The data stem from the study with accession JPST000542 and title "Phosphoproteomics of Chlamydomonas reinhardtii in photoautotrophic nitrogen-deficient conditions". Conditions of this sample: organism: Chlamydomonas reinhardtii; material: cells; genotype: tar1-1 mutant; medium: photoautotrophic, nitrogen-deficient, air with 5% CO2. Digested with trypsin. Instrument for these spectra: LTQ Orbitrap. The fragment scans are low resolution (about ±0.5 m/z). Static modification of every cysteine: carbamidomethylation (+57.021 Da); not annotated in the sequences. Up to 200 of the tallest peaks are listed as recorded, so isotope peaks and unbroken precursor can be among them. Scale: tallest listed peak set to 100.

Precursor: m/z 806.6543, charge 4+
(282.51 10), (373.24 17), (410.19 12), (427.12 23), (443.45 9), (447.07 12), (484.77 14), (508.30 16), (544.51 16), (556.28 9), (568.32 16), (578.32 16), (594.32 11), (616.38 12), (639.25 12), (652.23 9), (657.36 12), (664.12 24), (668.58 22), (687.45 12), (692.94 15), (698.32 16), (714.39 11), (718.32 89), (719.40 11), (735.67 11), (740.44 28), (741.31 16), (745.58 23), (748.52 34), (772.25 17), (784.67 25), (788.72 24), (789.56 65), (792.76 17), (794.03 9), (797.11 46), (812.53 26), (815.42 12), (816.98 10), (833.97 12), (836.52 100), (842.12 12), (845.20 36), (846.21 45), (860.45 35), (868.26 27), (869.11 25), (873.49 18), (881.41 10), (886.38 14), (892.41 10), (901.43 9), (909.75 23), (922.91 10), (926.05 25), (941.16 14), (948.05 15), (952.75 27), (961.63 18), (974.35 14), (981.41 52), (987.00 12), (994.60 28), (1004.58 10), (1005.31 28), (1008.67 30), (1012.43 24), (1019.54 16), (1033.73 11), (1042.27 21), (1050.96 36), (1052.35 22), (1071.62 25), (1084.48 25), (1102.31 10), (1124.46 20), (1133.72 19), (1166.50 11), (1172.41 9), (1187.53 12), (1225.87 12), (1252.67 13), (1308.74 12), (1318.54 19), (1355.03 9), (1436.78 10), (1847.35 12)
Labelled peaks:
* 410.19 = b5 or y4-98
* 508.30 = y4
* 568.32 = b7
* 594.32 = y12^2
* 639.25 = b8
* 687.45 = y14^2
* 718.32 = y6
* 719.40 = y6 M+1
* 789.56 = y7
* 846.21 = b21-18^2
* 860.45 = y8
* 873.49 = y18^2
* 909.75 = y20-98^2
* 926.05 = b23^2
* 961.63 = b24^2
* 981.41 = b12
* 1166.50 = b15
* 1187.53 = y12
* 1308.74 = b17
Best hit: AAPVASAAAAISAGGAAVATEAAADGQAAAAPLPS(+79.97)PK
Probability: 90%
Other possibilities: none close
Modified residues: phosphorylation on S35
Formula: C135H224N39O50P
Share of listed intensity explained: 28%
Cleavages seen: 13 of 36
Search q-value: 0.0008
Neutral mass: 3222.588 Da